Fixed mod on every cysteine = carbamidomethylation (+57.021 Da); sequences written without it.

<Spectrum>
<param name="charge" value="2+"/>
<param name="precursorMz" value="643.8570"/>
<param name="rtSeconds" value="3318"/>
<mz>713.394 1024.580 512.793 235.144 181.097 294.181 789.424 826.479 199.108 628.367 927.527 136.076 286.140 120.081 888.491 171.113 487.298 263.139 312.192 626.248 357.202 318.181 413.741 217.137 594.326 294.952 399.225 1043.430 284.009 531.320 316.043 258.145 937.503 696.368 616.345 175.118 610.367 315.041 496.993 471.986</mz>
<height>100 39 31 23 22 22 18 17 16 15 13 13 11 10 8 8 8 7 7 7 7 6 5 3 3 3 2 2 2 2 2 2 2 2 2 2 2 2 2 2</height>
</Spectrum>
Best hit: VYPTLPEALQR (prob. 90%)
Molecular formula: C59H95N15O17
Mass error: -2.8 ppm
Bond coverage: 8 of 10
From protein: N-acetylglucosamine-1-phosphotransferase subunit gamma (GNPTG, Q9UJJ9)
Species: Homo sapiens
Fragment assignments: immonium Y at 136.076, int PT-CO at 171.113, y1 at 175.118, int PT-H2O at 181.097, int PT at 199.108, a2 at 235.144, b2 at 263.139, int PTL-H2O at 294.181, int PTL at 312.192, y6++ at 357.202, y7++ at 413.741, y4 at 487.298, y9++ at 512.793, y10++ at 594.326, y5 at 616.345, y6-NH3 at 696.368, y6 at 713.394, y7 at 826.479, y8 at 927.527, y9 at 1024.580

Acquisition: Sampled organism(s): Homo sapiens. Spectra were acquired by HCD fragmentation.